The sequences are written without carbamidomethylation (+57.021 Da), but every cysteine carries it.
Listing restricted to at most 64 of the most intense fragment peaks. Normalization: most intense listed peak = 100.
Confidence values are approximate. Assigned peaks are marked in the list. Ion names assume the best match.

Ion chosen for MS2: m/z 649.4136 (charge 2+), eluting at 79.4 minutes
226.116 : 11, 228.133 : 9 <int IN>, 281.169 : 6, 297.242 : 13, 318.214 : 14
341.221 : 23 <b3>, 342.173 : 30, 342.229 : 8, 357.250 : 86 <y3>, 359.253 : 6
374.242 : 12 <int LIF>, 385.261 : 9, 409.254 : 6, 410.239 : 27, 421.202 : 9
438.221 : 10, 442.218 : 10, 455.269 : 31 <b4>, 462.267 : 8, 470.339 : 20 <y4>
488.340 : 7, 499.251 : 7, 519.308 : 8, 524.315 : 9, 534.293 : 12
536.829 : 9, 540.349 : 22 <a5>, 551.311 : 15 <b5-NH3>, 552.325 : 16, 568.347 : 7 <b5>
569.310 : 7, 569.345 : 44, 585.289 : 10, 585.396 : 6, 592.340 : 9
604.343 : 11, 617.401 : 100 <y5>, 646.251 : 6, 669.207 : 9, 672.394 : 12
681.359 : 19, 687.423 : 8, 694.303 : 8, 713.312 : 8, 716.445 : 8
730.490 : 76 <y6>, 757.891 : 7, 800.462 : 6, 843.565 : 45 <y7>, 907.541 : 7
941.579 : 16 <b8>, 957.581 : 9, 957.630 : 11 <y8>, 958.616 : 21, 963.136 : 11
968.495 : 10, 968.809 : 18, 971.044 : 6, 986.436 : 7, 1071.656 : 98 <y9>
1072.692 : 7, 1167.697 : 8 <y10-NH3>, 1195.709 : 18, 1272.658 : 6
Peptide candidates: {"LINNLIFIPIK": 0.80, "LLNNLIFIPIK": 0.20}
The sequence fits with Ile and with Leu.
Measured neutral mass: 1296.813 Da

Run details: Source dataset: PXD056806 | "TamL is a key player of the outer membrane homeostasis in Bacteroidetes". Source organism: Flavobacterium johnsoniae. Recorded for this sample: medium: CYE medium. Protease for the digest: trypsin. The data come from timsTOF Pro.